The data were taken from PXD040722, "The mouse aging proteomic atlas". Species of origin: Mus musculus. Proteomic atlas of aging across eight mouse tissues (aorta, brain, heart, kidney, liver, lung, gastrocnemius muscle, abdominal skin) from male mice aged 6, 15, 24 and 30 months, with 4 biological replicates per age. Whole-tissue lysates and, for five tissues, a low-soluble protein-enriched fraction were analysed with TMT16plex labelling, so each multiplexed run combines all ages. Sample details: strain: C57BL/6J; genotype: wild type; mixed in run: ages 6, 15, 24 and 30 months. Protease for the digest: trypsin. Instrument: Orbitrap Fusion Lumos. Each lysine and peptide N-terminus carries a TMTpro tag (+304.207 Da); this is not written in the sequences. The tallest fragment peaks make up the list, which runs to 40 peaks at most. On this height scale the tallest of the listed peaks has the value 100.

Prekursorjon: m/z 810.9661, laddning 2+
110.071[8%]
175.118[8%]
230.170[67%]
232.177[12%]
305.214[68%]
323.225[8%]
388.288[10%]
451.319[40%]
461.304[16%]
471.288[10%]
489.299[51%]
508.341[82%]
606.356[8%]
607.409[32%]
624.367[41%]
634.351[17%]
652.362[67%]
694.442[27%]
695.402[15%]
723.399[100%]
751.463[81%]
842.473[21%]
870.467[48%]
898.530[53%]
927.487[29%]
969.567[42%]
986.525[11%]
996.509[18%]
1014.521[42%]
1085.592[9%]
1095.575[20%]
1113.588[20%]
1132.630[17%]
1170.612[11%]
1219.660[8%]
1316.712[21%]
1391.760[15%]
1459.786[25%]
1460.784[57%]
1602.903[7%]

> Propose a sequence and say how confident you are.
PSYAFGSVGK
Est. probability: 99%
Next best: none close

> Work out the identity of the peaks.
- 305.214: whole tag
- 451.319: y1
- 461.304: a2
- 471.288: b2-H2O
- 489.299: b2
- 508.341: y2
- 607.409: y3
- 624.367: a3
- 634.351: b3-H2O
- 652.362: b3
- 694.442: y4
- 695.402: a4
- 723.399: b4
- 751.463: y5
- 842.473: a5
- 870.467: b5
- 898.530: y6
- 927.487: b6
- 969.567: y7
- 986.525: a7
- 996.509: b7-H2O
- 1014.521: b7
- 1085.592: a8
- 1095.575: b8-H2O
- 1113.588: b8
- 1132.630: y8
- 1170.612: b9
- 1219.660: y9

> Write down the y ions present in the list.
y1, y2, y3, y4, y5, y6, y7, y8 and y9.